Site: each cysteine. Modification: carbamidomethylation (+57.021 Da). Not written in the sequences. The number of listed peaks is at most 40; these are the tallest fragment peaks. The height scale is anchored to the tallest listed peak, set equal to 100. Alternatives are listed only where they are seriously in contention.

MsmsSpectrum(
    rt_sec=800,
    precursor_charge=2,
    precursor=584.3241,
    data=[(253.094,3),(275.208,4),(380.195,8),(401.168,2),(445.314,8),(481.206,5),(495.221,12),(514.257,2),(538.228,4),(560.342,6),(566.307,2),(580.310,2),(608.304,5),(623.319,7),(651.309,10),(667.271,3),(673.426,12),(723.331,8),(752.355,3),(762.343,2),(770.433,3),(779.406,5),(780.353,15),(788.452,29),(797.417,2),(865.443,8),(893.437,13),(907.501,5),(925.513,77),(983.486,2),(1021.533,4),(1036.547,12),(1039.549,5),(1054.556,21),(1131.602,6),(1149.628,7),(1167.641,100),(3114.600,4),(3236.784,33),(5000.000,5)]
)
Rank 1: LEHDIDGLKK
Confidence: 99%
Modifications: none | Theoretical neutral mass: 1166.6295 Da | Error: +3.5 ppm | Order taken from the database: none
Marked peaks: {"internal-HD": 253.094, "y2": 275.208, "b3": 380.195, "internal-DIDG": 401.168, "y4": 445.314, "internal-HDID": 481.206, "b4": 495.221, "y5": 560.342, "a5": 580.310, "b5": 608.304, "y6": 673.426, "b6": 723.331, "a7": 752.355, "b7-H2O": 762.343, "b7": 780.353, "y7": 788.452, "a8": 865.443, "b8": 893.437, "y8-H2O": 907.501, "y8": 925.513, "b9": 1021.533, "y9-H2O": 1036.547, "y9": 1054.556, "parent": 1167.641}

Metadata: Origin (species): Adineta vaga. The sample: material: whole animal soluble protein extract. Proteins were cut into peptides with trypsin. The mass spectrometer used for acquisition was timsTOF Pro.